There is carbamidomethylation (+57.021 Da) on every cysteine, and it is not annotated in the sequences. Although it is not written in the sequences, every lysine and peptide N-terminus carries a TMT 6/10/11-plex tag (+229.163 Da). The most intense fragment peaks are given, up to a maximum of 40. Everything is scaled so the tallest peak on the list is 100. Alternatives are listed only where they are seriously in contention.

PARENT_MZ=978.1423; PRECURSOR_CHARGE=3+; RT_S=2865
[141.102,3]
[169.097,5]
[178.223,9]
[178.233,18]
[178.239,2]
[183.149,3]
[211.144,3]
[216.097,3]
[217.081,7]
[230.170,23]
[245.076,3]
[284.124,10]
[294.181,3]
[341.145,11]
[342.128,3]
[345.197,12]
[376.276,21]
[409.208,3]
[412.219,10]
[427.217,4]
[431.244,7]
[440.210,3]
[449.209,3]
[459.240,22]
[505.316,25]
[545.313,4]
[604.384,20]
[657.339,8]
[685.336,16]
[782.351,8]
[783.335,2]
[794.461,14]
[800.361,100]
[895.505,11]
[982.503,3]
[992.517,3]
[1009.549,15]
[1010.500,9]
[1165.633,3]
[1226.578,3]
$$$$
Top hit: DNPEDPLTDEEPADGVNTW[Trp->Kynurenin]VEK
Match confidence: fairly high, 90%
PTMs: oxidation to kynurenine on W19
Elemental formula: C120[13C]8H196N28[15N]2O48
Monoisotopic mass: 2931.4027 Da
Precursor mass error: +0.8 ppm
Intensity explained: 89%
Cleavages seen: 13 of 21
Observed mass: 2931.405 Da
Stretches of unproven order: P3-E4, P6-L7, T8-D9, E10-D14, G15-V16
Interpreted peaks:
m/z 141.102: PA-CO internal
m/z 169.097: PA internal
m/z 183.149: PL-CO internal
m/z 211.144: PL internal
m/z 216.097: NT internal
m/z 217.081: TD internal
m/z 230.170: cleaved tag
m/z 245.076: ED internal
m/z 284.124: PAD internal
m/z 294.181: y3-NH3(2+)
m/z 341.145: NPE internal
m/z 342.128: PED internal
m/z 345.197: b1
m/z 376.276: y1
m/z 427.217: DPLT internal
m/z 431.244: a2
m/z 440.210: PADGV internal
m/z 459.240: b2
m/z 505.316: y2
m/z 604.384: y3
m/z 657.339: a4
m/z 685.336: b4
m/z 782.351: b5-H2O
m/z 783.335: b5-NH3
m/z 794.461: y4
m/z 800.361: b5
m/z 895.505: y5
m/z 982.503: a7
m/z 992.517: y6-NH3
m/z 1009.549: y6
m/z 1010.500: b7
m/z 1165.633: y8
m/z 1226.578: b9

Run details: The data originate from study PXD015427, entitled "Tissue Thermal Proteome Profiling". The specimen is from Rattus norvegicus. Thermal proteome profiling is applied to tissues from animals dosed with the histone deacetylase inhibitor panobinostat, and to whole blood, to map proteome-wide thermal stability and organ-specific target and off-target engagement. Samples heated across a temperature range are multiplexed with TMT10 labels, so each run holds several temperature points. Protein cleavage by trypsin. Instrument used: Q Exactive. Fragmentation used: HCD.